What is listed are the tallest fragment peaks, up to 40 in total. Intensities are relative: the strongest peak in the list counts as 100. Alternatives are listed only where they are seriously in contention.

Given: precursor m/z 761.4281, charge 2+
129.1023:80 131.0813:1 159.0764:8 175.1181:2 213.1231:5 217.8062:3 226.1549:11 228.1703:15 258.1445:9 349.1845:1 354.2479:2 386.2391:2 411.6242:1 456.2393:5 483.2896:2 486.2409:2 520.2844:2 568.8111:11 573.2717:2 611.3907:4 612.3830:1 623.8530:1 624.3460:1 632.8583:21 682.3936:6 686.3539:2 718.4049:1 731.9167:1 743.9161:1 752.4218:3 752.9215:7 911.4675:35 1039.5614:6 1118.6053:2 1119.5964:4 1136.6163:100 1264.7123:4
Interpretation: SAVKPKPQLSHSSR
Estimated confidence: 99%
Next best: none found
Modified residues: none | Mass error: -0.4 ppm | Explained intensity: 74% | Cleavages seen: 10 of 13 | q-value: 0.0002 | From protein: E3 ubiquitin-protein ligase RBBP6 (Rbbp6, P97868) | Organism: Mus musculus
Peak identities: y1 175.1181, y3 349.1845, y4 486.2409, y5 573.2717, y6 686.3539, y8 911.4675, y8^2 456.2393, y9 1039.5614, y9^2 520.2844, y10 1136.6163, y10^2 568.8111, y11 1264.7123, y11^2 632.8583, y12^2 682.3936, b2 159.0764, b3 258.1445, b4 386.2391, b5 483.2896, b6 611.3907, y10-18 1118.6053, y10-17 1119.5964, y11-18^2 623.8530, y11-17^2 624.3460, a2 131.0813, precursor-18^2 752.4218, precursor-17^2 752.9215, int(KP) 226.1549, int(VK) 228.1703, int(KPK) 354.2479

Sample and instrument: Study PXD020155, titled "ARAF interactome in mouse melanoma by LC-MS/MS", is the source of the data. Sampled organism(s): Mus musculus. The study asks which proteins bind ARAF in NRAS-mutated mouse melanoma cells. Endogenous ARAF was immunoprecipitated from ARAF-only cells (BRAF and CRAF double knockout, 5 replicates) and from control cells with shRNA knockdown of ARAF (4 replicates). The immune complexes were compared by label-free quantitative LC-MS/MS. The sample: strain: NRAS-mutated mouse melanoma cells; material: cultured melanoma cells; medium: HAM F-12 with 10% fetal bovine serum; extract: anti-ARAF immunoprecipitation, on-bead tryptic digest. Digested with trypsin. The peptide ions were fragmented by HCD; the mass spectrometer was Q Exactive HF-X.